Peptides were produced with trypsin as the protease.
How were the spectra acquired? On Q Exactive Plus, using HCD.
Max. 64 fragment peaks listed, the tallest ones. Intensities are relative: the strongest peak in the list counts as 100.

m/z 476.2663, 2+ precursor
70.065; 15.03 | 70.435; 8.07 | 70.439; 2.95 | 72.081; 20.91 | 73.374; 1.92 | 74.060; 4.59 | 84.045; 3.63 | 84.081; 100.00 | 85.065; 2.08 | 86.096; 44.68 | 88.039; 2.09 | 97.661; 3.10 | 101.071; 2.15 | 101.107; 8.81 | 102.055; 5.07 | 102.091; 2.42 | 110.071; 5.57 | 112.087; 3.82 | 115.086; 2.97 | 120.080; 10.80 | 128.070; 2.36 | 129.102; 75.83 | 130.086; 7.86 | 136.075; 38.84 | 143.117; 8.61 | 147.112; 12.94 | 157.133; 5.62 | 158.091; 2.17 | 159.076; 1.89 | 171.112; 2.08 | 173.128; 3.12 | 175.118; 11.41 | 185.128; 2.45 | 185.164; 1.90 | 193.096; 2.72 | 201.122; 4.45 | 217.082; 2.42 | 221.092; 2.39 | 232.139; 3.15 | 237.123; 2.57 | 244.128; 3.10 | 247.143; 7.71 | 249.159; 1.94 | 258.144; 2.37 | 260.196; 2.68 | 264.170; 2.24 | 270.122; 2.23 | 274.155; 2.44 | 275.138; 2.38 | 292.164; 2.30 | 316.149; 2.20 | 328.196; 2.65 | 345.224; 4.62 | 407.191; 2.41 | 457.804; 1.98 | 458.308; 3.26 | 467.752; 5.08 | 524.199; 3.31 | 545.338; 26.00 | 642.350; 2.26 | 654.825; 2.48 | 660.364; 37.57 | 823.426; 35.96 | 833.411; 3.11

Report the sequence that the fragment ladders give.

The precursor appears at m/z 476.2663 with charge 2+; its neutral mass is 950.518 Da.

For the y series, read from the C-terminus and start from water plus a proton (19.018):
y1 175.118: +156.100 = R
y2 232.139: +57.021 = G
y3 345.224: +113.085 = L/I
y4 458.308: +113.084 = L/I
y5 545.338: +87.030 = S
y6 660.364: +115.026 = D
y7 823.426: +163.062 = Y
From the last y ion to the whole peptide (MH+): 128.10 = K

Reading from the N-terminal end, the b series starts at a proton (1.007):
b2 292.164: +291.157 = possibly K + Y (order not shown)
b3 407.191: +115.027 = D

Matched peptide: KYDSILGR. Calculated mass: 950.519 Da. These steps cannot tell L from I.

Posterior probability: 99%
Peak annotations: 175.12 -> y1; 232.14 -> y2; 345.22 -> y3; 458.31 -> y4; 545.34 -> y5; 660.36 -> y6; 823.43 -> y7; 292.16 -> b2; 407.19 -> b3; 158.09 -> y1-17; 328.20 -> y3-17; 642.35 -> y6-18; 274.16 -> b2-18; 275.14 -> b2-17; 101.11 -> a1; 264.17 -> a2; 467.75 -> precursor-17^2; 316.15 -> int DSI; 84.08 -> imm K-17; 86.10 -> imm L/I; 88.04 -> imm D; 112.09 -> imm R-17; 136.08 -> imm Y